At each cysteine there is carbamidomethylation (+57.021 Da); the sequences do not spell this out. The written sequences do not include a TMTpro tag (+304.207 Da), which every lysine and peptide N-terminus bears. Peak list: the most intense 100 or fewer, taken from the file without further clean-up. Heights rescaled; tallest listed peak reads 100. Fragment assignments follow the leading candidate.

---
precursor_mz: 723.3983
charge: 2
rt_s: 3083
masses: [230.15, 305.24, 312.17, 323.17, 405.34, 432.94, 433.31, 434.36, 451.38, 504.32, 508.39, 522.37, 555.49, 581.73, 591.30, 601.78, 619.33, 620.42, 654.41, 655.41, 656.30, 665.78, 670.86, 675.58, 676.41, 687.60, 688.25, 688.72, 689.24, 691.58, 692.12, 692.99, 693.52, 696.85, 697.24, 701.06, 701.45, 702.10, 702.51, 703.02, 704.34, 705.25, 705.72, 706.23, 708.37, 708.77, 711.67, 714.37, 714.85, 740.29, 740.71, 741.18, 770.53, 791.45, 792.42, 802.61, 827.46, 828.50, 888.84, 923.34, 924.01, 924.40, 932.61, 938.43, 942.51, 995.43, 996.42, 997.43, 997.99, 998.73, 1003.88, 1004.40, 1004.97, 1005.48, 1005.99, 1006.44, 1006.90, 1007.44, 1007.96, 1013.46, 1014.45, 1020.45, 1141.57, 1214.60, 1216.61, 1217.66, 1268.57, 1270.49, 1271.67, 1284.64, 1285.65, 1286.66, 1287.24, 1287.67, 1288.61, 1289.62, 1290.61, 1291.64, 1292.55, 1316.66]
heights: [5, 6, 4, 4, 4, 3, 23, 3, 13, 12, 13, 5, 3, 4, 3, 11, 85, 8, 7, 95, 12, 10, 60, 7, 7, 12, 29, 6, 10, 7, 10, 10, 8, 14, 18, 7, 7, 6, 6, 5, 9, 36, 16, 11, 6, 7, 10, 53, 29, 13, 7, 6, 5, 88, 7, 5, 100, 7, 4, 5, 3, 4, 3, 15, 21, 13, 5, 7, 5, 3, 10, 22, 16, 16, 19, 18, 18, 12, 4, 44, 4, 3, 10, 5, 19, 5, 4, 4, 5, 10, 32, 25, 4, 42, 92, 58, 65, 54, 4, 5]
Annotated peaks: 451.38 is y1+, 508.39 is y2+, 655.41 is y3+, 770.53 is y4+, 827.46 is y5+, 942.51 is y6+, 1013.46 is y7+, 433.31 is b1+, 504.32 is b2+, 619.33 is b3+, 676.41 is b4+, 791.45 is b5+, 938.43 is b6+, 995.43 is b7+, 591.30 is a3+, 714.37 is precursor-H2O++, 620.42 is b3+ isotope, 656.30 is y3+ isotope, 792.42 is b5+ isotope, 828.50 is y5+ isotope, 1014.45 is y7+ isotope
Shortlist:
- QADGDFGK (confidence 0.99)
Monoisotopic mass: 1444.7807 Da
Intensity explained: 37%
Backbone bonds with an ion: 7 of 7
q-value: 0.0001
Measured neutral mass: 1444.782 Da

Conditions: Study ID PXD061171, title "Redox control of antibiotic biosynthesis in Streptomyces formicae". Organism: Streptomyces formicae. Digested with trypsin. Instrument = Orbitrap Eclipse; fragmentation = CID. Fragments were measured at unit resolution, so match them within 0.5 m/z.